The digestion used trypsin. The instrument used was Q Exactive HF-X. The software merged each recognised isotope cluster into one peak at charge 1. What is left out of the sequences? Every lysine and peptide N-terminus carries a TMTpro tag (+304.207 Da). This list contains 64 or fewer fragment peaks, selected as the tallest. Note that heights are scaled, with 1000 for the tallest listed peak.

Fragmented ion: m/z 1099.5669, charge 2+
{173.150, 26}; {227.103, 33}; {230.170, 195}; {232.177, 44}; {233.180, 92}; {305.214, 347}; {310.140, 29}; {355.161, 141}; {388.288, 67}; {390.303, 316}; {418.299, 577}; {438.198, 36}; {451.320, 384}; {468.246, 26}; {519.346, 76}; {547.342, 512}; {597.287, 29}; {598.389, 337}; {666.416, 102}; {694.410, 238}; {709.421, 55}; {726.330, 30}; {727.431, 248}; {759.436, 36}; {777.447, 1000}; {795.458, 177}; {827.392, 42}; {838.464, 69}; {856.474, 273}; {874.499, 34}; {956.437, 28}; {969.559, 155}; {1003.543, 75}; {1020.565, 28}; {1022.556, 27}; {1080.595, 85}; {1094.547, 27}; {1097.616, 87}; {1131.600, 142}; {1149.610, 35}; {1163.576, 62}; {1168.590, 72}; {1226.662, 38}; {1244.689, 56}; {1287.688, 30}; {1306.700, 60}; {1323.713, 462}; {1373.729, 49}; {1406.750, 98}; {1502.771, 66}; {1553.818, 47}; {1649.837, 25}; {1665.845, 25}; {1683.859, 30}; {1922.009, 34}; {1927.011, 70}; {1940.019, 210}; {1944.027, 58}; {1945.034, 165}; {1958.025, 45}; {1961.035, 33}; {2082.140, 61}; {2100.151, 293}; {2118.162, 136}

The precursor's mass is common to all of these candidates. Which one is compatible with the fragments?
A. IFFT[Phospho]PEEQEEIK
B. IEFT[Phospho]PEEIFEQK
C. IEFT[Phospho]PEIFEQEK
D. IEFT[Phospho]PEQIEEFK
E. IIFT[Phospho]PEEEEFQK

D fits best.

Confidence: firm
Matched peaks:
451.32 → y1+
598.39 → y2+
727.43 → y3+
856.47 → y4+
969.56 → y5+
1097.62 → y6+
1226.66 → y7+
1323.71 → y8+
418.30 → b1+
547.34 → b2+
694.41 → b3+
709.42 → y3-H2O+
838.46 → y4-H2O+
1080.60 → y6-NH3+
1406.75 → y9-H3PO4+
1553.82 → y10-H3PO4+
777.45 → b4-H3PO4+
874.50 → b5-H3PO4+
1003.54 → b6-H3PO4+
1131.60 → b7-H3PO4+
1244.69 → b8-H3PO4+
1373.73 → b9-H3PO4+
1502.77 → b10-H3PO4+
1649.84 → b11-H3PO4+
390.30 → a1+
519.35 → a2+
666.42 → a3+
227.10 → internal-PE
355.16 → internal-PEQ
468.25 → internal-PEQI
597.29 → internal-PEQIE
726.33 → internal-PEQIEE
305.21 → whole tag